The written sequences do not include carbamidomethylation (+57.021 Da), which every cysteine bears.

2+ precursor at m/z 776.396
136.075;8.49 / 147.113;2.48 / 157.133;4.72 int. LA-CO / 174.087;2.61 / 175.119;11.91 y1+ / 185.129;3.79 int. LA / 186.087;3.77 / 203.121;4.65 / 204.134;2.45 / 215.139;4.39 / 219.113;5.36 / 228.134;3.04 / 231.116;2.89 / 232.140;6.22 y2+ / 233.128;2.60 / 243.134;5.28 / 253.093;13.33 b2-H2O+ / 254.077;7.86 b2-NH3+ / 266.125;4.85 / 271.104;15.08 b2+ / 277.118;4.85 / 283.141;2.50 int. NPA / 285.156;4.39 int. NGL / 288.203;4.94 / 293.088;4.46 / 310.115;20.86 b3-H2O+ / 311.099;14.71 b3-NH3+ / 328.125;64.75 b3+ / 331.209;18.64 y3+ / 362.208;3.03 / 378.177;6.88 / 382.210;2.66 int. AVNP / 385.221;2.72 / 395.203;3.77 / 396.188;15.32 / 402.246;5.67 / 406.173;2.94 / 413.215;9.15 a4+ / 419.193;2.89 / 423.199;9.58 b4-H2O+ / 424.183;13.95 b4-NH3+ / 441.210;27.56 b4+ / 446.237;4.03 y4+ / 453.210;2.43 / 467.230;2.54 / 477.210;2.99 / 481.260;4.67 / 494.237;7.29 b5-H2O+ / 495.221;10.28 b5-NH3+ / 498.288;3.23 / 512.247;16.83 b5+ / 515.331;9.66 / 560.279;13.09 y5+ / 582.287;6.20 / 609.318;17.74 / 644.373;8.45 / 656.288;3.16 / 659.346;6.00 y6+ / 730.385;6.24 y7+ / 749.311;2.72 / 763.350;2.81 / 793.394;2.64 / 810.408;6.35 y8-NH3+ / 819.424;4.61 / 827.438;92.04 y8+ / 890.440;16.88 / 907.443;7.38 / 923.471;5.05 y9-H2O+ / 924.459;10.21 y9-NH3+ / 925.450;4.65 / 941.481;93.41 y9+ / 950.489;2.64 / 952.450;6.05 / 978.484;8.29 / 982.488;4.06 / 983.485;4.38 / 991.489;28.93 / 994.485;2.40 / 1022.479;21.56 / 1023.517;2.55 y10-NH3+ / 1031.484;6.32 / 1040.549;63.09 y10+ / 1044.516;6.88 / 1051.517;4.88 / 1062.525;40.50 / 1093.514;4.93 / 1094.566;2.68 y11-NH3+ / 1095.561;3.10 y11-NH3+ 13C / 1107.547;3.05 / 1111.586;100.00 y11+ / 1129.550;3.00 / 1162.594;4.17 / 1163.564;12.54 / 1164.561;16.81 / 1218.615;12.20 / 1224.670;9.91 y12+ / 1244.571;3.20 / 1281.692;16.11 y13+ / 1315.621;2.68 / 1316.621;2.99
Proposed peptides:
1) [Acetyl]-NNGLAVNPAVNDVGR (0.25)
2) none of these (0.75)
Observed mass: 1550.777 Da

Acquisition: The analysed material came from Flavobacterium johnsoniae UW101. Experimental condition: strain: UW101; extract: SDS-PAGE gel bands, trypsin digest. Cleaved with trypsin. The instrument was Orbitrap Fusion Lumos.